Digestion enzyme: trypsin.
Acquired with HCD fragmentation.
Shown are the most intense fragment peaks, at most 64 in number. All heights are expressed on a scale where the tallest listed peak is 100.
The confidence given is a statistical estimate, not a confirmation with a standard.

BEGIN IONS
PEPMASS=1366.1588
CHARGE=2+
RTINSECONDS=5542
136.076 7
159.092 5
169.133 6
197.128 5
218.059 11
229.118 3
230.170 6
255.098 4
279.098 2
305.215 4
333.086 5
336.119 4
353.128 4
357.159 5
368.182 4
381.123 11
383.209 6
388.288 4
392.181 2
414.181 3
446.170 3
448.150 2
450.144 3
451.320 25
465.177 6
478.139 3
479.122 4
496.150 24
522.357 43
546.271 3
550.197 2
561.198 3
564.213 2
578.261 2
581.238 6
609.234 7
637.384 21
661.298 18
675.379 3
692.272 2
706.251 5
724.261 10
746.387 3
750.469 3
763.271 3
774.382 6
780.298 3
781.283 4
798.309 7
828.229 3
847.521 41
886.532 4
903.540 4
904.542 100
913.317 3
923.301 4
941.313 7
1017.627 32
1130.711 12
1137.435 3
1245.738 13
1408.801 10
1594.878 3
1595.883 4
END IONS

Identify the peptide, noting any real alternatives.
C[Carbamidomethyl]GYDLDGC[Carbamidomethyl]PVWYDIIGPLDAK[TMTpro] 0.99

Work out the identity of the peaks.
* 451.320 = y1
* 522.357 = y2
* 637.384 = y3
* 750.469 = y4
* 847.521 = y5
* 904.542 = y6
* 1017.627 = y7
* 1130.711 = y8
* 1245.738 = y9
* 1408.801 = y10
* 1594.878 = y11
* 218.059 = b2
* 381.123 = b3
* 496.150 = b4
* 609.234 = b5
* 724.261 = b6
* 781.283 = b7
* 941.313 = b8
* 1137.435 = b10
* 886.532 = y6-H2O
* 478.139 = b4-H2O
* 706.251 = b6-H2O
* 763.271 = b7-H2O
* 923.301 = b8-H2O
* 353.128 = a3
* 581.238 = a5
* 913.317 = a8
* 169.133 = int(PV-CO)
* 197.128 = int(PV)
* 229.118 = int(DL)
* 279.098 = int(YD)
* 333.086 = int(DGC[Carbamidomethyl])
* 336.119 = int(GYD)
* 357.159 = int(C[Carbamidomethyl]PV)
* 383.209 = int(PVW)
* 392.181 = int(YDL)
* 414.181 = int(GC[Carbamidomethyl]PV)
* 446.170 = int(LDGC[Carbamidomethyl])
* 465.177 = int(WYD)
* 546.271 = int(PVWY)
* 578.261 = int(WYDI)
* 661.298 = int(PVWYD)
* 774.382 = int(PVWYDI)
* 136.076 = immonium Y
* 159.092 = immonium W
* 305.215 = tag ion
* 1595.883 = y11 M+1